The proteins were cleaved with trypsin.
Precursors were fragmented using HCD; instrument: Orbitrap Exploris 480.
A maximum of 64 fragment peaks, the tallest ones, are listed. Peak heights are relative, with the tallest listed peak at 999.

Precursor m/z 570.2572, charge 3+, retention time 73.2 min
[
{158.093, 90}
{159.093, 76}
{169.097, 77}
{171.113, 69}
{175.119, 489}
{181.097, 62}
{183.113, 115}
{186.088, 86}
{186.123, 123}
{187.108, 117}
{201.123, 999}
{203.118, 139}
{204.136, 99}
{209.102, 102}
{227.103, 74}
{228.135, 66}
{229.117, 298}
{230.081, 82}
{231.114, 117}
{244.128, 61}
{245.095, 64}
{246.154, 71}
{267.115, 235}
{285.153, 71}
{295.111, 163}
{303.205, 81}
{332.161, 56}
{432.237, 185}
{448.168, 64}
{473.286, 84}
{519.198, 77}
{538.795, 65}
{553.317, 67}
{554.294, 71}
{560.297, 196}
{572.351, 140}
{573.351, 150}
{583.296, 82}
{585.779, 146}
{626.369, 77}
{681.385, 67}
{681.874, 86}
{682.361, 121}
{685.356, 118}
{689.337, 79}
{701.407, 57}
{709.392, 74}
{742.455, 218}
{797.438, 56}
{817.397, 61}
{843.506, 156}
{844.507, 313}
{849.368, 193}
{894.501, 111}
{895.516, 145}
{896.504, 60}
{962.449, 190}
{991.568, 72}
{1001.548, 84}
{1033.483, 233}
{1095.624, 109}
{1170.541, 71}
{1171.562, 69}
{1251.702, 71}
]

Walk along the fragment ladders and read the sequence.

Precursor (3+) at m/z 570.2572: neutral mass 1707.750 Da.

y series, read from the C-terminus, beginning at water plus a proton (19.018):
y1 175.119: +156.101 = R
y2 246.154: +71.035 = A
y3 432.237: +186.083 = W
y4 560.297: +128.060 = Q
y5 689.337: +129.040 = E
y6 849.368: +160.031 = C(+57.02)
y7 962.449: +113.081 = L/I
y8 1033.483: +71.034 = A
y9 1170.541: +137.058 = H
MH+ minus the last y ion: 538.22 = a gap that this step does not resolve

That gives <gap 538.22>HALC[Carbamidomethyl]EQWAR; these steps do not settle the rest. L = Leu or Ile.

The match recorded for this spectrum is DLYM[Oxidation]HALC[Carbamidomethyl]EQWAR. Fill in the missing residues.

Gap 538.22 -> DLYM[Oxidation] (538.210)
Whole peptide: calculated 1707.750 Da, measured 1707.750.

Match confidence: 0.99
Annotated peaks: 158.093 -> y1-NH3 | 159.093 -> W immonium | 175.119 -> y1 | 201.123 -> a2 | 229.117 -> b2 | 246.154 -> y2 | 432.237 -> y3 | 448.168 -> int(YM[Oxidation]H) | 560.297 -> y4 | 585.779 -> y9 2+ | 689.337 -> y5 | 849.368 -> y6 | 962.449 -> y7 | 1033.483 -> y8 | 1170.541 -> y9
Probable second peptide in the scan: M[Oxidation]FTGIVAAVGR, 2+, precursor 569.31. Ions: 295.111 -> b2 | 473.286 -> y5 | 572.351 -> y6 | 742.455 -> y8 | 843.506 -> y9